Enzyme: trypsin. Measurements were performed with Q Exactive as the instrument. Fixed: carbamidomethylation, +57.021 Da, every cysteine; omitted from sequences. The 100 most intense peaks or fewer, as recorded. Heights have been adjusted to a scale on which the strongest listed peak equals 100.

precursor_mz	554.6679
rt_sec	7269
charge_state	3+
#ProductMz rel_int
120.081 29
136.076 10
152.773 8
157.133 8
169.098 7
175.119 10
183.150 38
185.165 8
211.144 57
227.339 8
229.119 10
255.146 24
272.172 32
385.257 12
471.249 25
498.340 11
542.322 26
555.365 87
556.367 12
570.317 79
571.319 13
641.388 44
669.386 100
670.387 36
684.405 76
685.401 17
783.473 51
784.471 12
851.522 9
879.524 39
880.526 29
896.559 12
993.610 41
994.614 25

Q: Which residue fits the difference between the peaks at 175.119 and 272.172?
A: Gap 97.053: proline (P), residue mass 97.053.

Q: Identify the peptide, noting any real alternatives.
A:
* RGWAVVPLVEGLLPR | confident, 99%

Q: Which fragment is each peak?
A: 175.119 [y1]; 272.172 [y2]; 385.257 [y3]; 498.340 [y4]; 684.405 [y6]; 783.473 [y7]; 896.559 [y8]; 993.610 [y9]; 471.249 [b4]; 570.317 [b5]; 669.386 [b6]; 879.524 [b8]; 255.146 [y2-NH3]; 542.322 [a5]; 641.388 [a6]; 851.522 [a8]; 183.150 [internal-PL-CO]; 211.144 [internal-PL]; 229.119 [internal-VE]; 571.319 [b5 13C]; 670.387 [b6 13C]; 784.471 [y7 13C]; 880.526 [b8 13C]; 994.614 [y9 13C]

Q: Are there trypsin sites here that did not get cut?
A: It contains 1, located after R1.